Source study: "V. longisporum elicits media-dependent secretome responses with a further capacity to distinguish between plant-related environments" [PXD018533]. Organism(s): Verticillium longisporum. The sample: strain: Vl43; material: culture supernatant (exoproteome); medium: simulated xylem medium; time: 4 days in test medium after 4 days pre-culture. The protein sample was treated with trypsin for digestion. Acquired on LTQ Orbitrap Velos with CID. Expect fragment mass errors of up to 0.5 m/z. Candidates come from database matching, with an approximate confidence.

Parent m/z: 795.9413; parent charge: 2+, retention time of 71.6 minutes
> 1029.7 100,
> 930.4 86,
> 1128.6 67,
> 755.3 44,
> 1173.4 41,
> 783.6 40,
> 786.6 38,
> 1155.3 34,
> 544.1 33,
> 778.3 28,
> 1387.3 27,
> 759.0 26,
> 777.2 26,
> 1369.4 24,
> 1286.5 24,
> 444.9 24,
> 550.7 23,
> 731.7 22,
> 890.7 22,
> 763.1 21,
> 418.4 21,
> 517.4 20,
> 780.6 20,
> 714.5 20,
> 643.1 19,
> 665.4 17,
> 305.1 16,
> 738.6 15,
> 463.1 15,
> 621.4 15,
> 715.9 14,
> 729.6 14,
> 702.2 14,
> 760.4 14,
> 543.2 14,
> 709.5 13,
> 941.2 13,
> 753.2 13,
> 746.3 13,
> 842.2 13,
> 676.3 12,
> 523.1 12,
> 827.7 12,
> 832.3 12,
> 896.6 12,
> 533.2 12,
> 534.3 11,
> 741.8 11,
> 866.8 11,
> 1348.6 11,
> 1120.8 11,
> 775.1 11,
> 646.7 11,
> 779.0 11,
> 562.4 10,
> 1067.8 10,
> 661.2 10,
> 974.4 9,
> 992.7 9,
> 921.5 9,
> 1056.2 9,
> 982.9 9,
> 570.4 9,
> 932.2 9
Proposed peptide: EIGYVVAQDVVLTGK
Confidence: 99%
Elemental formula: C72H119N17O23 | Mass error: +1.0 ppm | Explained intensity: 39% | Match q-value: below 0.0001
Labelled peaks: [(305.1, "y(3)"), (418.4, "y(4)"), (463.1, "b(4)"), (517.4, "y(5)"), (544.1, "b(5)-H2O"), (562.4, "b(5)"), (661.2, "b(6)"), (731.7, "y(14)++ or y(7)"), (786.6, "parent-H2O++"), (930.4, "y(9)"), (1029.7, "y(10)"), (1128.6, "y(11)"), (1173.4, "b(11)"), (1286.5, "b(12)"), (1348.6, "y(13)")]